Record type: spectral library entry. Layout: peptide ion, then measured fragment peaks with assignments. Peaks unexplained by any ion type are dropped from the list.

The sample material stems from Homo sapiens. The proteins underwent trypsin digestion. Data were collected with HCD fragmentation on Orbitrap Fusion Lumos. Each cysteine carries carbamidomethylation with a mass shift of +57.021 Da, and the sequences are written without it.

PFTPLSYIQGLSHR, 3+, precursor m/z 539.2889
(697.373 100) "y6"
(569.314 92) "y5"
(136.076 67) "Y immonium"
(635.848 43) "y11(2+)"
(175.118 42) "y1"
(120.080 40) "F immonium"
(217.132 40) "a2"
(399.208 38) "y3"
(806.406 34) "b7"
(1060.549 33) "y9"
(346.175 32) "b3"
(340.678 31) "y6-17(2+)"
(810.456 27) "y7"
(788.399 27) "b7-18"
(643.342 21) "b6"
Conf.: secure, 99%

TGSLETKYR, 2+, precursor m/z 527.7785
(518.774 100) "precursor-18(2+)"
(696.365 99) "y5"
(477.257 76) "y8(2+)"
(175.119 65) "y1"
(567.323 53) "y4"
(448.743 53) "y7(2+)"
(246.107 38) "b3"
(896.479 33) "y7"
(159.075 32) "b2"
(136.075 26) "Y immonium"
(439.738 26) "y7-18(2+)"
(405.228 18) "y6(2+)"
Conf.: secure, 99%

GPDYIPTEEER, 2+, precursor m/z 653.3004
(760.345 100) "y6"
(518.258 23) "a5"
(270.107 19) "b3"
(405.173 17) "a4"
(873.432 15) "y7"
(433.170 15) "b4"
(546.252 11) "b5"
(1151.521 8) "y9"
(136.075 8) "Y immonium"
(175.118 6) "y1"
(155.080 6) "b2"
(1036.489 5) "y8"
(127.086 5) "a2"
(742.338 5) "y6-18"
(213.087 4) "int(PD)"
(304.161 4) "y2"
Conf.: secure, 99%

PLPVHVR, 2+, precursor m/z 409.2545
(607.366 100) "y5"
(183.149 65) "a2"
(304.187 37) "y5(2+)"
(175.119 29) "y1"
(211.143 16) "b2"
(411.245 14) "y3"
(169.133 11) "int(PV-28)"
(510.312 7) "y4"
(720.448 6) "y6"
(197.127 6) "int(PV)"
(590.337 5) "y5-17"
(334.186 4) "int(PVH)"
Conf.: secure, 98%

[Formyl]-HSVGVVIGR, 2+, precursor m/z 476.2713
(467.265 100) "precursor-18(2+)"
(600.383 69) "y6"
(175.119 47) "y1"
(253.092 41) "b2"
(786.485 32) "y8"
(699.452 27) "y7"
(166.061 24) "b1"
(235.081 21) "b2-18"
(225.099 16) "a2"
(334.153 14) "b3-18"
(444.290 14) "y4"
(409.181 12) "b4"
Conf.: probable, 90%